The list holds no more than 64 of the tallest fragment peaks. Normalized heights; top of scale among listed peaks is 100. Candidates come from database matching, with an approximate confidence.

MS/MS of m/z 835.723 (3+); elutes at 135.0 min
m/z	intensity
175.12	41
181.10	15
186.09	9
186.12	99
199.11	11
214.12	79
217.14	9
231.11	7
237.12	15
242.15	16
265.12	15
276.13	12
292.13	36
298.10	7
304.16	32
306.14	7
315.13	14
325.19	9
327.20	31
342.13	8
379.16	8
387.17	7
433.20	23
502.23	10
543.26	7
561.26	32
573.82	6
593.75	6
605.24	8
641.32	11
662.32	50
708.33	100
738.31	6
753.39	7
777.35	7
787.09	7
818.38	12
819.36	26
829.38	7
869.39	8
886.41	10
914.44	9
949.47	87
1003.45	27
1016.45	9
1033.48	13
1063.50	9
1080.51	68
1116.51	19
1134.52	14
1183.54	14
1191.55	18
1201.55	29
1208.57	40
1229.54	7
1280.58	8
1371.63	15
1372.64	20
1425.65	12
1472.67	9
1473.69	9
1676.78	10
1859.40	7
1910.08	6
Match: NVIGQEGMGFTYQMLQFQEER
Confidence in the match: high, 99%
Not ruled out: none
Bond coverage: 15 of 20
From protein: Zgc:85777 (zgc:85777, A0A8P4FYT5)
Position in protein: 274-294
Taxon: Dicentrarchus labrax
Peaks accounted for: 175.12 y1, 186.09 internal-GQ, 186.12 a2, 214.12 b2, 237.12 internal-TY-CO, 242.15 internal-LQ, 265.12 internal-TY, 276.13 internal-QF, 292.13 internal-YQ, 304.16 y2, 306.14 internal-GFT, 315.13 internal-GQE, 327.20 b3, 433.20 y3, 543.26 y4-H2O, 561.26 y4, 641.32 b6, 708.33 y5, 818.38 y6-H2O, 819.36 y6-NH3, 829.38 b8, 886.41 b9, 949.47 y7, 1016.45 b10-NH3, 1033.48 b10, 1063.50 y8-NH3, 1080.51 y8, 1116.51 b11-H2O, 1134.52 b11, 1191.55 y9-NH3, 1208.57 y9, 1371.63 y10, 1372.64 y10 isotope, 1425.65 b13, 1472.67 y11, 1473.69 y11 isotope, 1676.78 y13

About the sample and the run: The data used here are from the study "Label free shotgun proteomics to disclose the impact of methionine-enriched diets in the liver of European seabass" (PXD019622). Organism(s): Dicentrarchus labrax. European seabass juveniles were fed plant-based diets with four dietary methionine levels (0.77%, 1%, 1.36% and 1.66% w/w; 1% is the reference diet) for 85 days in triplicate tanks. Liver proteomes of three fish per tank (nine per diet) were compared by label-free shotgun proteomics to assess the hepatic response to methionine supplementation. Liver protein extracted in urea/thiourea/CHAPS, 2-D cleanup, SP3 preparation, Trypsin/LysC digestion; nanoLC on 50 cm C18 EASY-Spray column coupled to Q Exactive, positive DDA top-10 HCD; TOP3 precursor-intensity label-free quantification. Sample conditions: material: liver; time: 85 days of feeding. Enzyme used for proteolysis: trypsin. The instrument was Q Exactive.